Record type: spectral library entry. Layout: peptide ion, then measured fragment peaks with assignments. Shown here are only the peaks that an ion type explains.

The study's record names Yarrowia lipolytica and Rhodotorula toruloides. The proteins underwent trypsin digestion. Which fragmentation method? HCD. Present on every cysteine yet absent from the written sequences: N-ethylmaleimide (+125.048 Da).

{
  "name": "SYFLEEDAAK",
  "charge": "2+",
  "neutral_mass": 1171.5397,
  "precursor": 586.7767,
  "ms2": [[223.108, 100, "a2"], [922.452, 80, "y8"], [775.384, 49, "y7"], [662.300, 39, "y6"], [251.103, 33, "b2"], [120.081, 23, "imm(F)"], [398.172, 14, "b3"], [233.165, 12, "int(FL-CO)"], [533.258, 10, "y5"], [136.076, 9, "imm(Y)"], [261.160, 6, "int(FL)"], [461.730, 6, "y8++"], [404.214, 5, "y4"], [289.188, 5, "y3"], [147.113, 5, "y1"], [218.151, 4, "y2"], [201.124, 4, "y2-NH3"], [644.289, 4, "y6-H2O"], [129.102, 3, "y1-H2O"], [283.144, 2, "int(YF-CO)"], [904.437, 2, "y8-H2O"], [130.086, 2, "y1-NH3"], [515.248, 2, "y5-H2O"], [543.263, 1, "y9++"], [445.156, 1, "int(EEDA)"], [311.140, 1, "int(YF)"], [388.197, 1, "y7++"], [390.200, 1, "int(FLE)"]]
}
Estimated probability: 0.99